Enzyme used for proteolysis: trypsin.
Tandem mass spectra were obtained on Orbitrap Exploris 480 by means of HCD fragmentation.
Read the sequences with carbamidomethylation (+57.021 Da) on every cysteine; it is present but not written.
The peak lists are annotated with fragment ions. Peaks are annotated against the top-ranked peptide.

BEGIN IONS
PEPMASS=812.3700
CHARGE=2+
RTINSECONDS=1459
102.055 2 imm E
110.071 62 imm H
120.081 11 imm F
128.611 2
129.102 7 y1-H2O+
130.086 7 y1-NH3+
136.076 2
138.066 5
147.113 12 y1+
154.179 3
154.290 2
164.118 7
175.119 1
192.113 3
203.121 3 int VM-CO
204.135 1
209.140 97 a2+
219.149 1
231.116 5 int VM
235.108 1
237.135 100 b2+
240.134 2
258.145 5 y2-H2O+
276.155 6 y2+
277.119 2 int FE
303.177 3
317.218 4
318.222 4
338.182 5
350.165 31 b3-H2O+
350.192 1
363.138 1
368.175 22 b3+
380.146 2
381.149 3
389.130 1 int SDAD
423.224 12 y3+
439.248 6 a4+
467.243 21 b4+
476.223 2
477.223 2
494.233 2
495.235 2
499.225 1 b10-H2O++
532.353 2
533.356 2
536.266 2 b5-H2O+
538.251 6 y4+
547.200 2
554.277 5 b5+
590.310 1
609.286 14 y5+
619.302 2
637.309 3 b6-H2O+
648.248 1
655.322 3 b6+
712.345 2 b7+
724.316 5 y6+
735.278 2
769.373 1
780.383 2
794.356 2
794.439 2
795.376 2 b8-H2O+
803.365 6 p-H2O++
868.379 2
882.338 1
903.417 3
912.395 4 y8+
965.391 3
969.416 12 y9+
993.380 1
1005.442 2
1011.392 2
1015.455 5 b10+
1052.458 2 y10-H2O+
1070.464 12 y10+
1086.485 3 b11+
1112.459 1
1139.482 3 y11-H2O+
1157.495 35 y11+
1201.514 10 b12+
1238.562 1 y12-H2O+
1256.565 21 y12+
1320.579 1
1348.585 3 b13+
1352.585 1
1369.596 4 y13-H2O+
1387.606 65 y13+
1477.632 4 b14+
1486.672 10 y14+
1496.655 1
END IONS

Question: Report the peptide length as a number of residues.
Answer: It has 15 residues.

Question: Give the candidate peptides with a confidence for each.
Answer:
  HVMVSTGTSDADFEK (confidence 0.99)

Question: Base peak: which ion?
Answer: The peak at m/z 237.135 is assigned to b2+, which represents the first 2 residues (HV), charge 1+.

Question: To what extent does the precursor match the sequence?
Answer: By calculation the m/z is 812.3696, which means an error of +0.5 ppm.